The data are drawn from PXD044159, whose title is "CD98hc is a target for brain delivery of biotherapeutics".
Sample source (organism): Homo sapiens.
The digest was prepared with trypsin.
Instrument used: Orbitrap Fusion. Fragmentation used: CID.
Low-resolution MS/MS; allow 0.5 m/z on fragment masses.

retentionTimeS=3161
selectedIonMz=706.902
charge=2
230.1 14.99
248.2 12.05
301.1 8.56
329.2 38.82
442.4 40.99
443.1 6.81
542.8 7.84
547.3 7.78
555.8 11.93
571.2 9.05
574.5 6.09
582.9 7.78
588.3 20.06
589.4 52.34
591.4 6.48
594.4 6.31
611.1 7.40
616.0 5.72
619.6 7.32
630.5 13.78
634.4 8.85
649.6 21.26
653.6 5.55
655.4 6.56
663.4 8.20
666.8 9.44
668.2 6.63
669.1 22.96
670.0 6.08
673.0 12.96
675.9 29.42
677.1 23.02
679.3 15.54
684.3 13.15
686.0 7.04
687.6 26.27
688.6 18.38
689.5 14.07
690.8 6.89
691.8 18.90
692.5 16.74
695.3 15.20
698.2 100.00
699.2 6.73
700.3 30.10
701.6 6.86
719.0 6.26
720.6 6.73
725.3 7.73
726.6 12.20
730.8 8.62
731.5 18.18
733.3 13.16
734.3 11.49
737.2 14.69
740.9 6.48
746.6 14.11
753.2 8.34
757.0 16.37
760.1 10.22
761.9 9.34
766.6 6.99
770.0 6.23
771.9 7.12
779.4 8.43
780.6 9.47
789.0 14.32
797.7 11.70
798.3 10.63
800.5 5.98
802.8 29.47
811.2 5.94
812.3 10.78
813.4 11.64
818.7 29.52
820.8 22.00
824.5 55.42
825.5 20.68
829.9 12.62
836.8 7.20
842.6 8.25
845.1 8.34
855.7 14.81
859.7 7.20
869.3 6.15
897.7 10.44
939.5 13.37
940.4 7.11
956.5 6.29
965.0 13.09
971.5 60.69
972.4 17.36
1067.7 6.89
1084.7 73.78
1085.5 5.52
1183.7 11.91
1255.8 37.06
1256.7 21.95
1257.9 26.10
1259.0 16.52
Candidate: [TMT6plex]-VLFHVNNGAGR, 0.99
PTMs: a TMT 6/10/11-plex tag on the N-terminus | Calculated monoisotopic mass: 1411.7887 Da | Protein match: Laminin subunit alpha-1 (LAMA1, P25391) | Protein positions: 2949-2959 | Species: Homo sapiens | Order not shown by the fragments: N7-R11
Ions assigned:
329.2 → b1
442.4 → b2
542.8 → y10^2+
588.3 → y6
589.4 → b3
698.2 → precursor-18^2+
726.6 → b4
824.5 → y8
939.5 → b6
940.4 → b6 iso1
971.5 → y9
972.4 → y9 iso1
1067.7 → y10-17
1084.7 → y10
1085.5 → y10 iso1